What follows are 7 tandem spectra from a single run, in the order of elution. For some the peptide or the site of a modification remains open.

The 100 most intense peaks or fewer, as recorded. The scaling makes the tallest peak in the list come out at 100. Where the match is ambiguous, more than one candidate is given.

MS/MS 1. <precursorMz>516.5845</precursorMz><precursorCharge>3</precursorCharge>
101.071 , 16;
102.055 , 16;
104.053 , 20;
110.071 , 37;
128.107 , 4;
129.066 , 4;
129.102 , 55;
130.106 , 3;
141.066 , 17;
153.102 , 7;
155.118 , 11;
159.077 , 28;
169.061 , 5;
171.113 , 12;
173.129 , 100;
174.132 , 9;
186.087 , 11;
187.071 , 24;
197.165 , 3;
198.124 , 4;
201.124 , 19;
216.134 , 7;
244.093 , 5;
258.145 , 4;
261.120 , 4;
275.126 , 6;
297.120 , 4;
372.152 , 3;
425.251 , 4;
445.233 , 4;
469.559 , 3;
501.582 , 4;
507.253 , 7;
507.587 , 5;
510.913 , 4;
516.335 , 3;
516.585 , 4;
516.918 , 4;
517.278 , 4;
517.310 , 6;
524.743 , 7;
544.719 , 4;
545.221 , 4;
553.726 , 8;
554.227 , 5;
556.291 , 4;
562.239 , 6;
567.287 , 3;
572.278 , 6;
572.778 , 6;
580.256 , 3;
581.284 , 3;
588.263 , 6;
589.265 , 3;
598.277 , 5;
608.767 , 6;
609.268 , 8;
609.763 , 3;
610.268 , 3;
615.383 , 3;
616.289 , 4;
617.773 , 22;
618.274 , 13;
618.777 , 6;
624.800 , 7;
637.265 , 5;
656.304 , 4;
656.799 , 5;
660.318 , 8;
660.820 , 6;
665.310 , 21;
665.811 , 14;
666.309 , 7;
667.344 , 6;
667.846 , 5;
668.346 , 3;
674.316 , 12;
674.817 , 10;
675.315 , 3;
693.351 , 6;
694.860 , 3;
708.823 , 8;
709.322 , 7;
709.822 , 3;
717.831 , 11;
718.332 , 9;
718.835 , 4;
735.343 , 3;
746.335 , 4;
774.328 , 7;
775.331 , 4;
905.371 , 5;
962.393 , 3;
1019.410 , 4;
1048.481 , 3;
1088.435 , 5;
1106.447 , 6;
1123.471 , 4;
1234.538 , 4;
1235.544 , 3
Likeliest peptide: LSIGEGQQHHMGGS[-18.0106]K
Probability: 80%
Runners-up: nothing close
What each peak is:
173.129  a(2)
129.102  y(1)-18
110.071  imm H
159.077  int GE-28
187.071  int GE
617.773  y(12)^2
665.310  y(13)-18^2
104.053  imm M
201.124  b(2)
101.071  imm Q
102.055  imm E
665.811  y(13)-18^2+i
618.274  y(12)^2+i
171.113  int IG
674.316  y(13)^2
186.087  int GQ
717.831  y(14)^2
674.817  y(13)^2+i
174.132  a(2)+i
718.332  y(14)^2+i
609.268  y(12)-18^2+i
708.823  y(14)-18^2
216.134  y(2)
666.309  y(13)-18^2+2i
524.743  y(10)^2
709.322  y(14)-18^2+i
618.777  y(12)^2+2i
608.767  y(12)-18^2
275.126  int HH
667.344  b(7)-18
598.277  y(6)
244.093  int GEG
169.061  int GE-18
516.918  parent^3+i
258.145  int SIG
198.124  y(2)-18
510.913  parent-17^3
1234.538  y(12)
718.835  y(14)^2+2i
516.585  parent^3
372.152  int GEGQ
668.346  b(7)-18+i
709.822  y(14)-18^2+2i
1048.481  y(10)
675.315  y(13)^2+2i
735.343  y(7)
1235.544  y(12)+i
130.106  y(1)-18+i

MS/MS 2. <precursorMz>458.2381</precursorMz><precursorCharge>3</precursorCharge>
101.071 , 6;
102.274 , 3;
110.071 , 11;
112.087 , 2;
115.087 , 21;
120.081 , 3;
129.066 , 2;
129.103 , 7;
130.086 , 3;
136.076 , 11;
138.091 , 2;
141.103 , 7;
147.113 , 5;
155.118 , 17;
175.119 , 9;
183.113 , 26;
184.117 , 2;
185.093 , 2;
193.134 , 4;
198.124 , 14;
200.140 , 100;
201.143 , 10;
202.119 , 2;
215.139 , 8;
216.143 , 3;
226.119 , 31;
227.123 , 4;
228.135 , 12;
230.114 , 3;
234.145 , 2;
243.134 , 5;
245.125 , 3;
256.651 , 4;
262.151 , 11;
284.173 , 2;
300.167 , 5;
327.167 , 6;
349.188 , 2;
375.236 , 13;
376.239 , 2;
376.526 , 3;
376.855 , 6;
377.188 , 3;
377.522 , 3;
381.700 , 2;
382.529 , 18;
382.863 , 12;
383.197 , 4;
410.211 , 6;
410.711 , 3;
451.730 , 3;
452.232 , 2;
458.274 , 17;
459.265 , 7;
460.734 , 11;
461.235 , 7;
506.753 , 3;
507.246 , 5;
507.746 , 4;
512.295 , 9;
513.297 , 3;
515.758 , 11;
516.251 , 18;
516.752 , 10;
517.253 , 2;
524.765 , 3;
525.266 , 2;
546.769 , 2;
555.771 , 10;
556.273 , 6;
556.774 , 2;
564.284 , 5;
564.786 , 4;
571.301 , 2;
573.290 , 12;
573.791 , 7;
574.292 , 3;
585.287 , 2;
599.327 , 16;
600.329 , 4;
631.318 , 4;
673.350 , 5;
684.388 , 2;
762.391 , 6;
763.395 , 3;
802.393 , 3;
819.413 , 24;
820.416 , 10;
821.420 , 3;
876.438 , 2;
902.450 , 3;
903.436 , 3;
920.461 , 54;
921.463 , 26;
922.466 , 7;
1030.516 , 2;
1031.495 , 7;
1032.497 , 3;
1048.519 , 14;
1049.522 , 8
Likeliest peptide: NLPQTGYSHLSR
Probability: 99%
Runners-up: nothing close
What each peak is:
200.140  a(2)
920.461  y(8)
226.119  int PQ
921.463  y(8)+i
819.413  y(7)
382.529  y(10)^3
516.251  y(9)-17^2
599.327  y(5)
198.124  int PQ-28
1048.519  y(9)
375.236  y(3)
573.290  y(10)^2
382.863  y(10)^3+i
228.135  b(2)
110.071  imm H
136.076  imm Y
262.151  y(2)
460.734  y(8)^2
515.758  y(9)-18^2
516.752  y(9)-17^2+i
201.143  a(2)+i
820.416  y(7)+i
512.295  y(4)
175.119  y(1)
1049.522  y(9)+i
573.791  y(10)^2+i
1031.495  y(9)-17
461.235  y(8)^2+i
922.466  y(8)+2i
327.167  int PQT
762.391  y(6)
101.071  imm Q
410.211  y(7)^2
564.284  y(10)-18^2
300.167  y(5)^2
600.329  y(5)+i
383.197  y(10)^3+2i
256.651  y(4)^2
227.123  int PQ+i
564.786  y(10)-18^2+i
903.436  y(8)-17
802.393  y(7)-17
524.765  y(9)^2
410.711  y(7)^2+i
902.450  y(8)-18
230.114  int QT
513.297  y(4)+i
1032.497  y(9)-17+i
763.395  y(6)+i
245.125  y(2)-17
574.292  y(10)^2+2i
451.730  y(8)-18^2
821.420  y(7)+2i
376.239  y(3)+i
517.253  y(9)-17^2+2i
1030.516  y(9)-18
452.232  y(8)-18^2+i
112.087  imm R-17
381.700  y(6)^2
525.266  y(9)^2+i
202.119  int QT-28

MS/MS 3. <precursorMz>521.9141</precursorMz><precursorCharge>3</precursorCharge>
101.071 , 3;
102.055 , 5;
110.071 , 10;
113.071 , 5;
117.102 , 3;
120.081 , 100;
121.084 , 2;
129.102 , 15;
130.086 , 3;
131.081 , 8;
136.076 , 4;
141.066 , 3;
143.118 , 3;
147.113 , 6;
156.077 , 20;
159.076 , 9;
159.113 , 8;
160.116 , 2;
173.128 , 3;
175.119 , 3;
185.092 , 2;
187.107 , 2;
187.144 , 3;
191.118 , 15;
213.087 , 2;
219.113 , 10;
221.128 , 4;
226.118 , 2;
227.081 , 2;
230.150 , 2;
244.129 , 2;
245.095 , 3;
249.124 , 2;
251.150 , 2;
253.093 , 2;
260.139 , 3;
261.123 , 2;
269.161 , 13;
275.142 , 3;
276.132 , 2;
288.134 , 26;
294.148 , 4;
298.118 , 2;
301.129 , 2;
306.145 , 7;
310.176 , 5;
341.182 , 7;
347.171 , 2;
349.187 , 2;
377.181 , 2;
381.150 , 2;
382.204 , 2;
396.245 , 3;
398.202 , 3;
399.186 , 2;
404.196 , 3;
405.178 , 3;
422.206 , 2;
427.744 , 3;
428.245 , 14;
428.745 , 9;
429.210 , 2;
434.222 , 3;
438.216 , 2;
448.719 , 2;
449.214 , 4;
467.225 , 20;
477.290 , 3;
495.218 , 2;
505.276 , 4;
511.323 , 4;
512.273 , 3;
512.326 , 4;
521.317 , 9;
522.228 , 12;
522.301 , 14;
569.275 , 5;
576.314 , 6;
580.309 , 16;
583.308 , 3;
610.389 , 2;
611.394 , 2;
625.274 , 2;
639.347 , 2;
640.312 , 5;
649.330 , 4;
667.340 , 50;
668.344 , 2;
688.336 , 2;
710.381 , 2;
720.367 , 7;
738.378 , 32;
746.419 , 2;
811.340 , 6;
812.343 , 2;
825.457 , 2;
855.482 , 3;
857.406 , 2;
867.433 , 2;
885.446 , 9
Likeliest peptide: LN[+0.9840]HQMEGLAFQM[+15.9949]K
Probability: 75%
Runners-up: LNHQ[+0.9840]MEGLAFQM[+15.9949]K, 20%
What each peak is under the best match:
120.081  imm F
129.102  y(1)-18
110.071  imm H
147.113  y(1)
576.314  y(5)-64
811.340  b(7)
640.312  y(5)
569.275  y(4)
102.055  imm E
294.148  y(2)
505.276  y(4)-64
404.196  y(3)-18
130.086  y(1)-17
101.071  imm Q
405.178  y(3)-17
230.150  y(2)-64
422.206  y(3)
347.171  int AFQ
746.419  y(7)-64
381.150  int N[+0.9840]HQ
625.274  b(5)
812.343  b(7)+i
121.084  imm F+i

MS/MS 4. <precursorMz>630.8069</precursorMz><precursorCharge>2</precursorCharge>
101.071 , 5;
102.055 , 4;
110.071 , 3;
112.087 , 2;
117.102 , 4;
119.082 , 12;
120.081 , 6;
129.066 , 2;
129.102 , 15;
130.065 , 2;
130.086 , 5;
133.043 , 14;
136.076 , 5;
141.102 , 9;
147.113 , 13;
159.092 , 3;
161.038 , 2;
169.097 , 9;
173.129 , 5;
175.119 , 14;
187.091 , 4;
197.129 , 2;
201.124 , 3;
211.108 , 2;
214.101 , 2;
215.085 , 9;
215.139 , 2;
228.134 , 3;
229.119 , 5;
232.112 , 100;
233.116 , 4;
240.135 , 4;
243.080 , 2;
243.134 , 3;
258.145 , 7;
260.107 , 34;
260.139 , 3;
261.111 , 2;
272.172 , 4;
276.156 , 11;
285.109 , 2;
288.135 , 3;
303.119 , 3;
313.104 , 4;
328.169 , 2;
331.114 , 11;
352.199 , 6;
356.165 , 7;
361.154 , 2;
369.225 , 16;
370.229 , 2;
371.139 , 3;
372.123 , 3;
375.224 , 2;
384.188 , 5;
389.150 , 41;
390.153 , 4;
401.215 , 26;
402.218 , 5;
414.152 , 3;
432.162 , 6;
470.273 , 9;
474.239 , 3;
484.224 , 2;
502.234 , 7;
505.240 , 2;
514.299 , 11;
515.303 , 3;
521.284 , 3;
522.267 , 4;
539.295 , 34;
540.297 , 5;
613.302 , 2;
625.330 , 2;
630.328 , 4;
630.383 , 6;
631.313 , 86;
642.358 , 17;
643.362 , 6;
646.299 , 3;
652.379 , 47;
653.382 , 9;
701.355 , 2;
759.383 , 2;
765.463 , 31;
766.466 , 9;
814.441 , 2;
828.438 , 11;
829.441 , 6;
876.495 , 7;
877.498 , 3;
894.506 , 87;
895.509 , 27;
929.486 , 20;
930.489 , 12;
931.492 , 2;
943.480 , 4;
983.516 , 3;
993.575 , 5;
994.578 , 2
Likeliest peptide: unidentified

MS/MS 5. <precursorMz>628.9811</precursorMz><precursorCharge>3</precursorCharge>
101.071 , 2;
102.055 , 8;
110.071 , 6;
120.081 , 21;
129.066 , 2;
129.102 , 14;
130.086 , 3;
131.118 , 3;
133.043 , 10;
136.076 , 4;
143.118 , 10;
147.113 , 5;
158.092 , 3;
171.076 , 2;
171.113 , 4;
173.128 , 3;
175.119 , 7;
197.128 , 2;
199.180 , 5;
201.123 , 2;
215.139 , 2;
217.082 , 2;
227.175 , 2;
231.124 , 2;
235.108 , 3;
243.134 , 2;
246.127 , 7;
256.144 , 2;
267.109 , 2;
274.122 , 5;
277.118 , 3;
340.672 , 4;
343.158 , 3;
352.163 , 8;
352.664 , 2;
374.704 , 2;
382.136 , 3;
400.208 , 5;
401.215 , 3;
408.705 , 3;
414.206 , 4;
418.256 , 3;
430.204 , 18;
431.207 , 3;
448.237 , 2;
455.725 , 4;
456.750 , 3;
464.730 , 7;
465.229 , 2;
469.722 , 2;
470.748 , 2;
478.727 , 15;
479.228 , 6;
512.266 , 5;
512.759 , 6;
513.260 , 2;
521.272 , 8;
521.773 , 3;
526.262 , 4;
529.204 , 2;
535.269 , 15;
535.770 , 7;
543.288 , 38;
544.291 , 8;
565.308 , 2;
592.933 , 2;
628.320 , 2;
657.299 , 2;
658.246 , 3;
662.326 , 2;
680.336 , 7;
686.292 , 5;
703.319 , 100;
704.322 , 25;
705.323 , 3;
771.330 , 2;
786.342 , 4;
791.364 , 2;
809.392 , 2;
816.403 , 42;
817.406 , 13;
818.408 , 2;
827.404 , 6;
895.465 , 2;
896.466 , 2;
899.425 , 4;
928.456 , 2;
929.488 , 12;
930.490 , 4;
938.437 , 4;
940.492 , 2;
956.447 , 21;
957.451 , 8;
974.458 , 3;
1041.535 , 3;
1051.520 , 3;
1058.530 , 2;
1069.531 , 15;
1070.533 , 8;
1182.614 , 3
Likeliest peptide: GLKHEDFELLC[+57.0215]LD[-18.0106]GTR
Probability: 75%
Runners-up: GLKHEDFELLC[+57.0215]LDGT[-18.0106]R, 10%
What each peak is under the best match:
703.319  y(6)
816.403  y(7)
543.288  y(5)
704.322  y(6)+i
120.081  imm F
956.447  b(8)
430.204  y(4)
478.727  b(8)^2
535.269  b(9)^2
1069.531  b(9)
817.406  y(7)+i
929.488  y(8)
143.118  a(2)
133.043  imm C(cam)
352.163  y(6)^2
1070.533  b(9)+i
957.451  b(8)+i
544.291  y(5)+i
102.055  imm E
246.127  int LC[+57.0215]-28
535.770  b(9)^2+i
175.119  y(1)
680.336  b(6)
827.404  b(7)
479.228  b(8)^2+i
110.071  imm H
686.292  y(6)-17
274.122  int LC[+57.0215]
199.180  int LL-28
414.206  b(7)^2
930.490  y(8)+i
938.437  b(8)-18
526.262  y(5)-17
171.113  b(2)
340.672  b(6)^2
343.158  y(6)-18^2
705.323  y(6)+2i
1051.520  b(9)-18
418.256  b(4)-18
1041.535  a(9)
1182.614  b(10)
431.207  y(4)+i
277.118  int FE
382.136  int HED
158.092  y(1)-17
408.705  y(7)^2
565.308  b(5)
1058.530  y(9)
215.139  int EL-28
469.722  b(8)-18^2
809.392  b(7)-18
818.408  y(7)+2i
662.326  b(6)-18
928.456  a(8)
352.664  y(6)^2+i
243.134  int EL
267.109  int HE
227.175  int LL
529.204  int HEDF

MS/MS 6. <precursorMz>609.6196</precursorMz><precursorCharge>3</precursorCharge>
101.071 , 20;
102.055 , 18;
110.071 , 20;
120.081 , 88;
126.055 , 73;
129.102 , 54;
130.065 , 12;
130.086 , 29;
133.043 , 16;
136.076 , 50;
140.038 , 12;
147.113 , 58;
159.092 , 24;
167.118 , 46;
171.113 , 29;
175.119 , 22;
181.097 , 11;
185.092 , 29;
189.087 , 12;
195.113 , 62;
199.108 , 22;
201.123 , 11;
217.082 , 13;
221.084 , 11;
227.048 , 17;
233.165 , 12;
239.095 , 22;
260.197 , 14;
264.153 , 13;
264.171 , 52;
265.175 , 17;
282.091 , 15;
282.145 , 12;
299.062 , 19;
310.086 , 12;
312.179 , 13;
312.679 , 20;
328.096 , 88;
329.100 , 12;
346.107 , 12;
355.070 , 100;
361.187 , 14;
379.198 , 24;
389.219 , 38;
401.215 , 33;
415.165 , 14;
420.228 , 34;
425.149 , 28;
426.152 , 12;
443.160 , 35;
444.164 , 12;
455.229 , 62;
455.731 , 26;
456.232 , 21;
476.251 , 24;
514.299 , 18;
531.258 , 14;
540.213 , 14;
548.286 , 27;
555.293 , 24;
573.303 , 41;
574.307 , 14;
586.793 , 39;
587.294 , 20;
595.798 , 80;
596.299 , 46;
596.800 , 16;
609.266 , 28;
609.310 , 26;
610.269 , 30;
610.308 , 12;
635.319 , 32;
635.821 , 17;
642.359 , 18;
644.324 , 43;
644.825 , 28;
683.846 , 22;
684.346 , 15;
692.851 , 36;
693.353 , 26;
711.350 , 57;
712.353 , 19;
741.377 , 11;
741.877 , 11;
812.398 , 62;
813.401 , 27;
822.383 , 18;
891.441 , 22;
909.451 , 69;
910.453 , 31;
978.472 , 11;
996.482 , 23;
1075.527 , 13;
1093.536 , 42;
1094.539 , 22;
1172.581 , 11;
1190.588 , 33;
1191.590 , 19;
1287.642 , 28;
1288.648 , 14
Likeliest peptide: C[+39.9949]TTPPPPPSPTYQC[+57.0215]LK
Probability: 75%
Runners-up: nothing close
What each peak is:
328.096  b(3)-18
595.798  y(10)^2
909.451  y(7)
195.113  int PP
455.229  y(7)^2
812.398  y(6)
147.113  y(1)
711.350  y(5)
129.102  y(1)-18
136.076  imm Y
167.118  int PP-28
596.299  y(10)^2+i
644.324  y(11)^2
1093.536  y(9)
573.303  int PPPPPS
586.793  y(10)-18^2
389.219  int PPPP
692.851  y(12)^2
443.160  b(4)
420.228  y(3)
1190.588  y(10)
635.319  y(11)-18^2
910.453  y(7)+i
185.092  int PS
171.113  int TP-28
130.086  y(1)-17
425.149  b(4)-18
644.825  y(11)^2+i
1287.642  y(11)
548.286  y(4)
813.401  y(6)+i
455.731  y(7)^2+i
693.353  y(12)^2+i
379.198  int PPPS
476.251  int PPPPS
996.482  y(8)
683.846  y(12)-18^2
1094.539  y(9)+i
891.441  y(7)-18
199.108  int TP
456.232  y(7)^2+2i
587.294  y(10)-18^2+i
101.071  imm Q
712.353  y(5)+i
1191.590  y(10)+i
227.048  b(2)-18
635.821  y(11)-18^2+i
596.800  y(10)^2+2i
133.043  imm C(cam)
684.346  y(12)-18^2+i
574.307  int PPPPPS+i
531.258  y(4)-17
1288.648  y(11)+i
540.213  b(5)
260.197  y(2)
415.165  a(4)
1075.527  y(9)-18
329.100  b(3)-18+i
282.145  int PPS
346.107  b(3)
444.164  b(4)+i
426.152  b(4)-18+i
741.877  y(13)^2+i
1172.581  y(10)-18
741.377  y(13)^2
181.097  int TP-18
978.472  y(8)-18

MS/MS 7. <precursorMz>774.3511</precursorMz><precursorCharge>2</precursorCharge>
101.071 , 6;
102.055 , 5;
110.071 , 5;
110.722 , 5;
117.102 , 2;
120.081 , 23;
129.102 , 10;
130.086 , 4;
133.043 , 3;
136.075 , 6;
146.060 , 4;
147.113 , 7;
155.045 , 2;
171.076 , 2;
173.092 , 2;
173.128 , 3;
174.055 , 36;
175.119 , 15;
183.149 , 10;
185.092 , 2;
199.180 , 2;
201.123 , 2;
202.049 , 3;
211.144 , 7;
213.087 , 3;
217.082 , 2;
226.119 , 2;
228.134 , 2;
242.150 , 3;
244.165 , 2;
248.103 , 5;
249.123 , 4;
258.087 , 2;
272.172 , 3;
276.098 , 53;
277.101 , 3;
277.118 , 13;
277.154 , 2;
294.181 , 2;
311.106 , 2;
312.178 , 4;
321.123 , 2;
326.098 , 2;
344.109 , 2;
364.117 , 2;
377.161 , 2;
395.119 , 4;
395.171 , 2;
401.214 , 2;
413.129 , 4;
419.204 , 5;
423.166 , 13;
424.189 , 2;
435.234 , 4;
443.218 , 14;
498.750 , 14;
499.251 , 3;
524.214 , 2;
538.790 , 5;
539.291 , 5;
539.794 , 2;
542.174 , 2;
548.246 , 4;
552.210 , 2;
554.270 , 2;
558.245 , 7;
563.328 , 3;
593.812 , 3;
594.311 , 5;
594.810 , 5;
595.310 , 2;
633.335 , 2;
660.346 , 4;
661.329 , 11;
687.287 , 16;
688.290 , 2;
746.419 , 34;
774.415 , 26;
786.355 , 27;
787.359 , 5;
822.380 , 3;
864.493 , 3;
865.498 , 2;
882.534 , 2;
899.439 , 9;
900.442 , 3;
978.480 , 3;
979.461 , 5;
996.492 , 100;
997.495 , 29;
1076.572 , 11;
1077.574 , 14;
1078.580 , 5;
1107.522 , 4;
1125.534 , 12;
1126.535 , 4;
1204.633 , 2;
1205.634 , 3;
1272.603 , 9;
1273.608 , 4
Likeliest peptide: GW[+31.9898]FEPIVEDMHR
Probability: 90%
Runners-up: nothing close
What each peak is:
996.492  y(8)
276.098  b(2)
997.495  y(8)+i
786.355  y(6)
120.081  imm F
687.287  y(5)
175.119  y(1)
443.218  y(3)
498.750  y(8)^2
423.166  b(3)
277.118  int FE
1125.534  y(9)
183.149  int PI-28
1272.603  y(10)
899.439  y(7)
211.144  int PI
558.245  y(4)
102.055  imm E
248.103  a(2)
110.071  imm H
979.461  y(8)-17
787.359  y(6)+i
1273.608  y(10)+i
1107.522  y(9)-18
1126.535  y(9)+i
312.178  y(2)
249.123  int FE-28
277.101  b(2)+i
978.480  y(8)-18
499.251  y(8)^2+i
900.442  y(7)+i
552.210  b(4)
395.171  a(3)
688.290  y(5)+i
554.270  y(9)-18^2
524.214  a(4)
258.087  b(2)-18

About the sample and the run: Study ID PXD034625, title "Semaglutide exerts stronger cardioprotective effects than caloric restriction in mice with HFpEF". The sample was taken from Mus musculus. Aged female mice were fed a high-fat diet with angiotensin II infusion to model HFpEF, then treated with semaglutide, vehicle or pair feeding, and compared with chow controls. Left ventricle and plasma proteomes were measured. Sample conditions: material: blood plasma. Peptides were generated by digestion with trypsin. The spectra were recorded with HCD fragmentation.